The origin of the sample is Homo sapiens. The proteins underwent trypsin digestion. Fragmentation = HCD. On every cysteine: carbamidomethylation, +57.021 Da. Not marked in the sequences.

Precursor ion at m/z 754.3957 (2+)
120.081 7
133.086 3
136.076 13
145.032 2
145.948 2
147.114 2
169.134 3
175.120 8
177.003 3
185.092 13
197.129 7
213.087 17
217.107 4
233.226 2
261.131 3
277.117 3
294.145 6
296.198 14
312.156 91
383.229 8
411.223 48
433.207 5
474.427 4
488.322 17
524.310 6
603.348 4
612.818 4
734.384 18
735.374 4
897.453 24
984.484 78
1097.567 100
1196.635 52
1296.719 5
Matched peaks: y(1) +R 175.120, y(4) +SLL 488.322, y(5) +D 603.348, y(6) +M 734.384, y(7) +Y 897.453, y(8) +S 984.484, y(9) +L 1097.567, y(10) +V 1196.635, b(2) +DP 213.087, b(3) +V 312.156, b(4) +V 411.223, b(5) +L 524.310, b(3)-H2O 294.145, a(2) 185.092, a(4) 383.229, internal PV-CO 169.134, internal PV 197.129, internal PVV 296.198, Imm-Y 136.076
Putative IDs:
- DPVVLSYMDSLLR: secure, 99%
PTMs: none
Formula: C67H110N16O21S
Monoisotopic mass: 1506.7752 Da
Protein: Sentrin-specific protease 8 (SENP8, Q96LD8)
Species: Homo sapiens
Measured neutral mass: 1506.777 Da
Stretches of unproven order: D1-P2, S10-L12